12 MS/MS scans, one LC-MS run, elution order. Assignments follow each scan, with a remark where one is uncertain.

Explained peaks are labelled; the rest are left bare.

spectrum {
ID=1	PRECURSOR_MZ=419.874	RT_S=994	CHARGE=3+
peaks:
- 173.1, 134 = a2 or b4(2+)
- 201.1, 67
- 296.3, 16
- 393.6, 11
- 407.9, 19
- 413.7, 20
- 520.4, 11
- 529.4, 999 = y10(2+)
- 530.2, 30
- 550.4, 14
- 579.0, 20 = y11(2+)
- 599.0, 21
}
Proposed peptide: TVSGH(+57.02)VDDATAK
Assignment confidence: 25%
Close rivals: none close

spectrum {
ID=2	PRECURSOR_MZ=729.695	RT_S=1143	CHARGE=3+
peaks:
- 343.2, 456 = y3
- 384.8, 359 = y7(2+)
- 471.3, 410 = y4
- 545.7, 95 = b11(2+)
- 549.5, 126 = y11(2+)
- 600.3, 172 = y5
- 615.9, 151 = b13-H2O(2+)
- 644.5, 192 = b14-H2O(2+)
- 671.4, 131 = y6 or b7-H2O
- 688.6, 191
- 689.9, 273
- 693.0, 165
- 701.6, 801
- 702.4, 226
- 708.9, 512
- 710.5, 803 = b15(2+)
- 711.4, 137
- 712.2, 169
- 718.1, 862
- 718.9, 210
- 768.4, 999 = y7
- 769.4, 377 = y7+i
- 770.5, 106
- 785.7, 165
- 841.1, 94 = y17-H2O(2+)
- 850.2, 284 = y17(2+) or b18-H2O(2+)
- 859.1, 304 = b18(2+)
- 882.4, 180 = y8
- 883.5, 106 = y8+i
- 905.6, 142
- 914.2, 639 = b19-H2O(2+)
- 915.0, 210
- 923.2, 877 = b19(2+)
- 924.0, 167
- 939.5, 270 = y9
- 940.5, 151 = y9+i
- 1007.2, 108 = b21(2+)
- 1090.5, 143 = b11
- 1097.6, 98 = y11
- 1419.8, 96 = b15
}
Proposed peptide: SATK(+14.02)SVTTNDAGTGNPAEQPAR
Assignment confidence: 50%
Close rivals: SATKSVTTND(+14.02)AGTGNPAEQPAR, 30%
Positional isomers that this scan does not fully resolve.

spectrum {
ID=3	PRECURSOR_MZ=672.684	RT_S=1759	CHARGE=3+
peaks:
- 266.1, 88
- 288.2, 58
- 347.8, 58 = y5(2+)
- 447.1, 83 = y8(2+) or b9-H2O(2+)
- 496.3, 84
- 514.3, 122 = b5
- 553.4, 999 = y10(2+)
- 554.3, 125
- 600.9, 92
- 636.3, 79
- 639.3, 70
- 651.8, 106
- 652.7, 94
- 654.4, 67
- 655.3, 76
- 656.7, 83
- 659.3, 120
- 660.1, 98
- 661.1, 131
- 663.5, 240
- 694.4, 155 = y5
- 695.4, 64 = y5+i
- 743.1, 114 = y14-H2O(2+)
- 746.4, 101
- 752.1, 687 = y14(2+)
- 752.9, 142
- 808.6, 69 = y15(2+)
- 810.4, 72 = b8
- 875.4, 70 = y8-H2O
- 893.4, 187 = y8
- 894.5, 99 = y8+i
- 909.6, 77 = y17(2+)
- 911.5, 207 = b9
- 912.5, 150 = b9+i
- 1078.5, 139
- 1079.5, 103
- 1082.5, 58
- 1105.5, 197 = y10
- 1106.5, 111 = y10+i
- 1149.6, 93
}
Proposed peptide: TPTTLPQATPN(+0.98)GAAPWHVR
Assignment confidence: 90%
Close rivals: none close

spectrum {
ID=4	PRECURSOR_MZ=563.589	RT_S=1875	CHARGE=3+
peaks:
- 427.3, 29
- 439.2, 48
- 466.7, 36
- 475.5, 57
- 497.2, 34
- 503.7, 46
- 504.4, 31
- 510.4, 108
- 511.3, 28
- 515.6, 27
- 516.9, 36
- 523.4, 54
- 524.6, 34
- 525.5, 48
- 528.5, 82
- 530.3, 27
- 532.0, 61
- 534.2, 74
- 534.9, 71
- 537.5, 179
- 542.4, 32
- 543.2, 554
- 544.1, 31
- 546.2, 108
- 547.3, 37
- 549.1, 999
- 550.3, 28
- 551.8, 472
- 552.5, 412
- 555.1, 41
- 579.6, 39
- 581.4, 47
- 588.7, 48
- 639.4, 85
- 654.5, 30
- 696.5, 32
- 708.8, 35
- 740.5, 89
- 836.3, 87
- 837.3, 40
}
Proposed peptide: unidentified

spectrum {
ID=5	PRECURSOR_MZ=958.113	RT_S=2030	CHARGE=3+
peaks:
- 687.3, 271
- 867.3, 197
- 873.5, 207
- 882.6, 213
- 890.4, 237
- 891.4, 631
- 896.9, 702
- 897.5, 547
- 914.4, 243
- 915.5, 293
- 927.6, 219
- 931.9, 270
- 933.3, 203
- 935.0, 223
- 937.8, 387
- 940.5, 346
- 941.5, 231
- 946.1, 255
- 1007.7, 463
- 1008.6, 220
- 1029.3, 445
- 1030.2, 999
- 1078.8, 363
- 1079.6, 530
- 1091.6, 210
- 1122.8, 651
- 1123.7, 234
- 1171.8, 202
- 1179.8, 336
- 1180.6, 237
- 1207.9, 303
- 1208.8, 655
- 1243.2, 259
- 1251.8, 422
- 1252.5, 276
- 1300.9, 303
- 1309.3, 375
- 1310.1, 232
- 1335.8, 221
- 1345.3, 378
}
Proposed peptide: none found

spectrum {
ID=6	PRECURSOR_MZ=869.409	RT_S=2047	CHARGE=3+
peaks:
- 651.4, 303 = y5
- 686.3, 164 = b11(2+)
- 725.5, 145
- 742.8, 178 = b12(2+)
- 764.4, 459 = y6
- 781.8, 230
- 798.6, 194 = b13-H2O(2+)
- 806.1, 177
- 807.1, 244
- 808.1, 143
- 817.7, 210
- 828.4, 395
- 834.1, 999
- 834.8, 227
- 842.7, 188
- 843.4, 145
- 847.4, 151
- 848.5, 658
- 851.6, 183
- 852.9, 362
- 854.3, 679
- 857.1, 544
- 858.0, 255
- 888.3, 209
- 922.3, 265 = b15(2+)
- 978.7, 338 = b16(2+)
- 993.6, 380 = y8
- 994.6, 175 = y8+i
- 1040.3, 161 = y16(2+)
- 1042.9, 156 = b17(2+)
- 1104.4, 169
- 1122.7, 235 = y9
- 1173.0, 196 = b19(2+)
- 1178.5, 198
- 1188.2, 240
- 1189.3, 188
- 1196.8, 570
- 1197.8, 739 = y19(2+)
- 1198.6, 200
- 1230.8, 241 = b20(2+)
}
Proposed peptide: IVADEEEH(+57.02)IDYLETQLELM(+15.99)DK
Assignment confidence: 30%
Close rivals: IVADEE(+57.02)EHIDYLETQLELM(+15.99)DK, 10%; IVADEEE(+57.02)HIDYLETQLELM(+15.99)DK, 10%; IVADEEEHID(+57.02)YLETQLELM(+15.99)DK, 5%
Positional isomers that this scan does not fully resolve.

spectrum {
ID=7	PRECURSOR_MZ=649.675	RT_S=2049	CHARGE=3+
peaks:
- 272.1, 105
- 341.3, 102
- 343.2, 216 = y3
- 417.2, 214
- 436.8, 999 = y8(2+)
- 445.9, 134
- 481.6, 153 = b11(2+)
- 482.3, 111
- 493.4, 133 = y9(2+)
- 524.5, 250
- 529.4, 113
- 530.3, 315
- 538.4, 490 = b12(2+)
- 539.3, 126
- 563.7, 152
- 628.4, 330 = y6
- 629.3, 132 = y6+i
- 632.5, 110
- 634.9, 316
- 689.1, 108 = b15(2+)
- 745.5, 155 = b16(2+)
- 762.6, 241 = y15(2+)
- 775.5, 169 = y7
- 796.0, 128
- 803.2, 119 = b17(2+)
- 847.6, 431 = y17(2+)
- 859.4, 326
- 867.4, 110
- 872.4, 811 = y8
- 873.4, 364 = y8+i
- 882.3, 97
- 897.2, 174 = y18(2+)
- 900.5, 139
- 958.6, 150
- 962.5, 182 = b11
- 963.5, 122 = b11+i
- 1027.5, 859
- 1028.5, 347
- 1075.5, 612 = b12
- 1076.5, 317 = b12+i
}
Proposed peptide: GPVGIN(+0.98)GSHAALPFGLDPAR
Assignment confidence: 98%
Close rivals: none close

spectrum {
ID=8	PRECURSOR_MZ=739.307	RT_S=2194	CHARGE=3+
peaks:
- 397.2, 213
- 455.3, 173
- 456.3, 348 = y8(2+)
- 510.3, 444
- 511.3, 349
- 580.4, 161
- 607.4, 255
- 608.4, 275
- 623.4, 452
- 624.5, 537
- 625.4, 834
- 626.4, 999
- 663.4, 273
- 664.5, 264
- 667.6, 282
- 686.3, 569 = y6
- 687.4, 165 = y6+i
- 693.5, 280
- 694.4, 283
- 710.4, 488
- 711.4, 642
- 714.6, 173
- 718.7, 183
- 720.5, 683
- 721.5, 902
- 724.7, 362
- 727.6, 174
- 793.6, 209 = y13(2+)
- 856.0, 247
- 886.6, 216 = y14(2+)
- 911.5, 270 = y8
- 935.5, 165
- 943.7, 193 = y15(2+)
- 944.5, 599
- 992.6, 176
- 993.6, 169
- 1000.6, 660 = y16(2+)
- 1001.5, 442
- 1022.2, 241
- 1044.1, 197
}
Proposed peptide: SEIDWDYLTEPQPELDGR, carrying an iron(III) ion in place of three protons (+52.911 Da) at an undetermined site
Assignment confidence: 40%
Close rivals: none close

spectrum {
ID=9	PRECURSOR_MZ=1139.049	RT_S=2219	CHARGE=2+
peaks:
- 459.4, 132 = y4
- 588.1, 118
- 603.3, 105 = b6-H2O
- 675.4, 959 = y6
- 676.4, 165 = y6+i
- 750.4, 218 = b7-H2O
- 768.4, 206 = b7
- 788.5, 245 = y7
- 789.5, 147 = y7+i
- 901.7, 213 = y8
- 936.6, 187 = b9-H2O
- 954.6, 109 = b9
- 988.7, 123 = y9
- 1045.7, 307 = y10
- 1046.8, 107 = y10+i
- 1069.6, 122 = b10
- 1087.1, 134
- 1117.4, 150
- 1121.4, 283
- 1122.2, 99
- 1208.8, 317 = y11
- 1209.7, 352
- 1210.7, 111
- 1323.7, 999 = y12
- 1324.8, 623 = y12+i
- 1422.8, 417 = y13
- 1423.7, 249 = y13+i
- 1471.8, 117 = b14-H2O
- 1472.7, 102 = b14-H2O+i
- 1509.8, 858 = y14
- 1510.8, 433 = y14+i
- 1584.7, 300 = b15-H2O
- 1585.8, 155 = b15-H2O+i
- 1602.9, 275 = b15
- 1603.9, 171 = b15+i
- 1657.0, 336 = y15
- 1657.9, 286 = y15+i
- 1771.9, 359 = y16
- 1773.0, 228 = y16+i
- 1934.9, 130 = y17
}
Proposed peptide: LGTAYDFSVDM(+31.99)GSLISEAQLK
Assignment confidence: 90%
Close rivals: none close

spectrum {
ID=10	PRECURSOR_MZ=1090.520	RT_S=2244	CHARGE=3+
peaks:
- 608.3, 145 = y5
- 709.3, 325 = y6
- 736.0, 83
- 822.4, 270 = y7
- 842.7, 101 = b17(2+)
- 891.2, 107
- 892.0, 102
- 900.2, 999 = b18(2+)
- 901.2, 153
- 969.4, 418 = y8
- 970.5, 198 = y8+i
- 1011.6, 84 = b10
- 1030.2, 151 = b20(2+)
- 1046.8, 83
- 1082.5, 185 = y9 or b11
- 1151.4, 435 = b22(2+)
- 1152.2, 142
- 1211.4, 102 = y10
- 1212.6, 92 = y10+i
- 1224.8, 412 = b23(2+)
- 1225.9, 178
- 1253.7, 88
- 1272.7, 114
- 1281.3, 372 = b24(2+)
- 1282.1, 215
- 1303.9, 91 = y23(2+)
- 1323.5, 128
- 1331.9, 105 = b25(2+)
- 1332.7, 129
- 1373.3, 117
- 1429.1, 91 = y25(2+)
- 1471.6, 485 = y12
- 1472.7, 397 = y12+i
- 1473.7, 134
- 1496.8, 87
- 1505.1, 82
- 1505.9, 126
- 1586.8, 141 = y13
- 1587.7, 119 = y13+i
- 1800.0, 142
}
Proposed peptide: N(+0.98)GAAVLHPHIAGLTDSQDPYELFLTC(+57.02)ADSR
Assignment confidence: 65%
Close rivals: none close

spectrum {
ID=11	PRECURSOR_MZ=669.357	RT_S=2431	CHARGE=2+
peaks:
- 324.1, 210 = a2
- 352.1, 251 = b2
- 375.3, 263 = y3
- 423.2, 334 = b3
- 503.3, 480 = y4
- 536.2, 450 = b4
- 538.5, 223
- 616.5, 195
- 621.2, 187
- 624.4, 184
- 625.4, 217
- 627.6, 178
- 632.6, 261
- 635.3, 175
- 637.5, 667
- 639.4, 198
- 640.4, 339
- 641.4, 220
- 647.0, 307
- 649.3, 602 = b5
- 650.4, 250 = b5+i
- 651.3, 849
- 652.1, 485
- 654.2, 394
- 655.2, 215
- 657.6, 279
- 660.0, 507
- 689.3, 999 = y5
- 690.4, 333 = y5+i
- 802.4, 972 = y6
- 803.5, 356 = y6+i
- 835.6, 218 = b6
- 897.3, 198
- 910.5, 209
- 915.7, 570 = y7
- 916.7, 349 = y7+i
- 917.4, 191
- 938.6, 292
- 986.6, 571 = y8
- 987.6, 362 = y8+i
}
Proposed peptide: (+57.02)-M(+15.99)FALLWQSLR
Assignment confidence: 70%
Close rivals: none close

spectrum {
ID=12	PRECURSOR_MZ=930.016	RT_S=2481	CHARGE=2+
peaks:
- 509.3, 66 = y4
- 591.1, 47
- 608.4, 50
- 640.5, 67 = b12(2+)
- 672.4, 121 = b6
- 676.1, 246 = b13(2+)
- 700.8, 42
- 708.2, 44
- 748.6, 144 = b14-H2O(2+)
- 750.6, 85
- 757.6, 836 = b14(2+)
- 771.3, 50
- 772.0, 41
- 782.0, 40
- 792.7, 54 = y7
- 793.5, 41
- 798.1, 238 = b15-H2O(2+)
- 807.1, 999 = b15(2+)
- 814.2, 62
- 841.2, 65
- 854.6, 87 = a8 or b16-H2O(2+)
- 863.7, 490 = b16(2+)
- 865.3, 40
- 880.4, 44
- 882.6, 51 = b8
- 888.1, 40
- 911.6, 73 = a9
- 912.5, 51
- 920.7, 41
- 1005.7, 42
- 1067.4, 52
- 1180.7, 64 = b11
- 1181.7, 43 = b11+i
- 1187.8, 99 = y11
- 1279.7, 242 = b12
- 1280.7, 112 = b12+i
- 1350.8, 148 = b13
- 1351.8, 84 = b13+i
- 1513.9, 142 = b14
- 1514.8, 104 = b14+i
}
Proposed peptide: ALETTRPLGQLVAYVLD
Assignment confidence: 99%
Close rivals: none close

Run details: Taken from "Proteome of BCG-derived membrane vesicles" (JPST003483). The sample was prepared from Mycobacterium tuberculosis variant bovis BCG. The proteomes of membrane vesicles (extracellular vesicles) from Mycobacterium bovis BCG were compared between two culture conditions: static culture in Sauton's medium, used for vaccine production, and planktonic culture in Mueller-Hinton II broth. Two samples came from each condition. Sample conditions: strain: BCG; material: membrane vesicles; extract: SDS-PAGE in-gel tryptic digest. Protease: trypsin. Measured on LTQ Orbitrap Velos Pro. Fragments were measured at unit resolution, so match them within 0.5 m/z.